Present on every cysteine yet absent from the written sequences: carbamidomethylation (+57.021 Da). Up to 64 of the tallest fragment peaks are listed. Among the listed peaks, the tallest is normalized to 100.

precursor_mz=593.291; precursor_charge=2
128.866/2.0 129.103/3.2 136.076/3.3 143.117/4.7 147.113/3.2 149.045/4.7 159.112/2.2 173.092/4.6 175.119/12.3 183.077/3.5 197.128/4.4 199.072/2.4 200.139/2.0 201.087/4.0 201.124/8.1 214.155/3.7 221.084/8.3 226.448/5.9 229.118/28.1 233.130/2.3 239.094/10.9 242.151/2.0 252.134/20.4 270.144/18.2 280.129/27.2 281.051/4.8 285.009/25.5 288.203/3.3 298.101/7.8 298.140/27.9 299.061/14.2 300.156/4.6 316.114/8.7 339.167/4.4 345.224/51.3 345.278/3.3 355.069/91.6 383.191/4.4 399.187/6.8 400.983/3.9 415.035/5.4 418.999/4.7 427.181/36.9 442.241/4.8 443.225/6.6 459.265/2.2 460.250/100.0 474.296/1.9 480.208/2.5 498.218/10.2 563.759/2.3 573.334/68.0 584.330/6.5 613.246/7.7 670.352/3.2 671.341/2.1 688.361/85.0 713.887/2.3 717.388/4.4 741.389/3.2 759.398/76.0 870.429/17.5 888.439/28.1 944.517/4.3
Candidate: AEPEPSSAELR (high, 98%)
Elemental formula: C49H80N14O20
Calculated mass: 1184.5673 Da
Intensity explained: 30%
Backbone bonds with an ion: 5 of 10
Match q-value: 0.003
Neutral mass: 1184.567 Da
Specificity: one end was not made by the enzyme
Order not shown by the fragments: A1-E2, P5-E9
Identified fragments:
| m/z | ion |
|---|---|
| 173.092 | a2 |
| 175.119 | y1 |
| 183.077 | b2-H2O |
| 201.087 | b2 |
| 270.144 | a3 |
| 280.129 | b3-H2O |
| 288.203 | y2 |
| 298.140 | b3 |
| 399.187 | a4 |
| 427.181 | b4 |
| 498.218 | int PEPSS |
| 741.389 | y7-H2O |
| 759.398 | y7 |
| 870.429 | y8-H2O |
| 888.439 | y8 |

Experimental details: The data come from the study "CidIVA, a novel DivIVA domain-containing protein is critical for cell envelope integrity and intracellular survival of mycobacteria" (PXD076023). Conditions of this sample: organism: Mycobacterium smegmatis; material: cell lysate immunoprecipitate; treatment: anti-FLAG pull-down; time: 12 h growth. The proteins were cleaved with trypsin. Acquisition details: instrument orbitrap, fragmentation HCD.